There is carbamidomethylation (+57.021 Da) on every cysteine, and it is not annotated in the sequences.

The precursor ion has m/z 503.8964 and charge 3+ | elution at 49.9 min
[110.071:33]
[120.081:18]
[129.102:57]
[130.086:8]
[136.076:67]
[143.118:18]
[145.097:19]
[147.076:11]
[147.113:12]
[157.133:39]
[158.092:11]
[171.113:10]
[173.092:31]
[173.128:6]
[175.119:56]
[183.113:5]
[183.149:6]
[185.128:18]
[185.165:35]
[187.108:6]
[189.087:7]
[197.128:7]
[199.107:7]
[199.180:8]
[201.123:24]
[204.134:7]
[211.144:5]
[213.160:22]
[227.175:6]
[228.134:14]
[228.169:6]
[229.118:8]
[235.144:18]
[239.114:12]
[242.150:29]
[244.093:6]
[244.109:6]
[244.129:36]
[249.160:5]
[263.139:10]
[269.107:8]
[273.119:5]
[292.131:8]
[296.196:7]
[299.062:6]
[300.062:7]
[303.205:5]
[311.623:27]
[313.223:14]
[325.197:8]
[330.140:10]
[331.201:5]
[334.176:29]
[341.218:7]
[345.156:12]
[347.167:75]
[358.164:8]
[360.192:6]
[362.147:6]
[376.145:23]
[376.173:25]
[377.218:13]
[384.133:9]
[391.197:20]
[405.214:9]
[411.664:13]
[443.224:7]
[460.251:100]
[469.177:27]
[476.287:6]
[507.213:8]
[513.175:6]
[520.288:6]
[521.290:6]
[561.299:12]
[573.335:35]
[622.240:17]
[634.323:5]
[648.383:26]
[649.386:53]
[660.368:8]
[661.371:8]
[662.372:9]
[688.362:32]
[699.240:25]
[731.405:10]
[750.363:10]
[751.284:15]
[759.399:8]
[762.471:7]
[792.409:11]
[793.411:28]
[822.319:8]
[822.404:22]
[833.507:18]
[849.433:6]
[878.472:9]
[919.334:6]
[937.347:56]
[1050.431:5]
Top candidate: THHMDEADILGDR
Est. probability: 80%
Next best: THHMDEADLLGDR (confidence 20%)
Fragment matches for the first candidate:
| m/z | ion |
|---|---|
| 460.251 | y_4 |
| 347.167 | y_3 |
| 175.119 | y_1 |
| 937.347 | b_8 |
| 573.335 | y_5 |
| 110.071 | H immonium |
| 688.362 | y_6 |
| 311.623 | b_5^2 |
| 469.177 | b_8^2 |
| 376.173 | b_3 |
| 376.145 | b_6^2 |
| 622.240 | b_5 |
| 751.284 | b_6 |
| 411.664 | b_7^2 |
| 239.114 | b_2 |
| 158.092 | y_1-NH3 |
| 330.140 | y_3-NH3 |
| 384.133 | internal HMD |
| 507.213 | b_4 |
| 759.399 | y_7 |
| 822.319 | b_7 |
| 358.164 | b_3-H2O |
| 443.224 | y_4-NH3 |
| 513.175 | internal HMDE |
| 919.334 | b_8-H2O |
| 273.119 | y_2-NH3 |
| 1050.431 | b_9 |

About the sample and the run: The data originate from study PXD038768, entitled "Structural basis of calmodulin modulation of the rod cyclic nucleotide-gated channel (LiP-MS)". The material is from Bos taurus. Enzyme: trypsin. Which instrument and fragmentation? Orbitrap Exploris 480 and HCD.